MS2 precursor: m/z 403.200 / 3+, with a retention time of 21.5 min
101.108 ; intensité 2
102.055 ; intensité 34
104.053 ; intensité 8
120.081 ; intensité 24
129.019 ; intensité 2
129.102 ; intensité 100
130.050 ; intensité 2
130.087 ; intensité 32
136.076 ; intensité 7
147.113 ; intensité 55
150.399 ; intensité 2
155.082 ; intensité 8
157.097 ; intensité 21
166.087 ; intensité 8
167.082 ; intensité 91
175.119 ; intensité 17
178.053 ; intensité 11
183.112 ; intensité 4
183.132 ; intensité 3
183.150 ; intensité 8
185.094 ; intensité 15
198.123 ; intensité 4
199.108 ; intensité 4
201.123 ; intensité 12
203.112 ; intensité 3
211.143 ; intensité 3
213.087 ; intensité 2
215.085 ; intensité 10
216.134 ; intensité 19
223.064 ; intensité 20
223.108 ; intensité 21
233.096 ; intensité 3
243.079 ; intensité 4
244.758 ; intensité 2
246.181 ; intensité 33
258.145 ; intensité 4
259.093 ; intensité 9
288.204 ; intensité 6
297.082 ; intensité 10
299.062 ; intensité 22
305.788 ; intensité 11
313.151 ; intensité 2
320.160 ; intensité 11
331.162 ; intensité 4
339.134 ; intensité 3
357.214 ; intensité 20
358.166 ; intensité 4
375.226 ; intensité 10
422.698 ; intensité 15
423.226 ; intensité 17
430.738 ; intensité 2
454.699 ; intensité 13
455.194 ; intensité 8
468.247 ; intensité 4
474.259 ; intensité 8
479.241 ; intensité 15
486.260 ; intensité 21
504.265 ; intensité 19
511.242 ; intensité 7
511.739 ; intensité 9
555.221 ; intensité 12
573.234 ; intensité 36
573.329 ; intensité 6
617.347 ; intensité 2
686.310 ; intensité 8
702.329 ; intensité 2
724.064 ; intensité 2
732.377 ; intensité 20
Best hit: EMSKDLEEVK
Match probability: 0.99
Mods: none | Elemental formula: C50H86N12O20S | Monoisotopic mass: 1206.5802 Da | Matched intensity: 45% | Bond coverage: 8 of 9 | Source protein: Apolipoprotein A-I (APOA1, P02647) | Location: 109-118 | Specificity: one end was not made by the enzyme
Explained peaks: 101.108 is Imm-K | 102.055 is a1 | 104.053 is Imm-M | 129.102 is y1-H2O | 130.087 is y1-NH3 | 147.113 is y1 | 233.096 is a2 | 243.079 is b2-H2O | 246.181 is y2 | 313.151 is int SKD-H2O | 331.162 is int SKD | 357.214 is y3-H2O | 375.226 is y3 | 430.738 is y7 2+ | 474.259 is y8 2+ | 486.260 is y4-H2O | 504.265 is y4 | 573.234 is b5-H2O | 617.347 is y5 | 686.310 is b6-H2O | 732.377 is y6

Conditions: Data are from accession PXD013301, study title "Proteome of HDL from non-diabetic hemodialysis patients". The biological material was derived from Homo sapiens. Experimental condition: material: HDL from plasma; clinical group: healthy control (potential kidney donor). Proteins were subjected to digestion with trypsin. Source instrument: Q Exactive.